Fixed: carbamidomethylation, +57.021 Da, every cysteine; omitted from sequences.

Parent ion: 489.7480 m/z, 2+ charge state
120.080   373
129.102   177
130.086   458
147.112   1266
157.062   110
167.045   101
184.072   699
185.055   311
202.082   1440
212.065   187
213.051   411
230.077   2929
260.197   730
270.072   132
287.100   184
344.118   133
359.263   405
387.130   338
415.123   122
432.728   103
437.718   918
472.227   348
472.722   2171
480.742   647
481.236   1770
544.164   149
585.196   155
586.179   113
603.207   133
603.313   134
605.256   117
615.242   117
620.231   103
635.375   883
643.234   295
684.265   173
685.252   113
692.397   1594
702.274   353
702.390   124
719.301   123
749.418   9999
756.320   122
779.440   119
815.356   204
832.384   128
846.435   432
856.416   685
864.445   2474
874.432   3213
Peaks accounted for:
147.112	y1 +K
260.197	y2 +I
359.263	y3 +V
635.375	y5 +FE
692.397	y6 +G
749.418	y7 +G
864.445	y8 +D
432.728	y8(2+)
230.077	b2 +ND
287.100	b3 +G
344.118	b4 +G
620.231	b6 +FE
719.301	b7 +V
832.384	b8 +I
129.102	y1-H2O
130.086	y1-NH3
846.435	y8-H2O
212.065	b2-H2O
213.051	b2-NH3
270.072	b3-NH3
603.207	b6-NH3
702.274	b7-NH3
815.356	b8-NH3
202.082	a2
480.742	precursor-H2O(2+)
481.236	precursor-NH3(2+)
120.080	F immonium
Proposed sequence: NDGGFEVIK
Probability: 99%
Intensity explained: 72%
Protein: Glutamine synthetase (CEY00_Acc07921, A0A2R6RDX9)
Location: 259-267

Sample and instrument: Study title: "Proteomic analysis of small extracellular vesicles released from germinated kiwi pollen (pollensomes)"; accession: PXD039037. Source organism: Actinidia chinensis. The sample was digested using trypsin. For these measurements the instrument was TripleTOF 6600.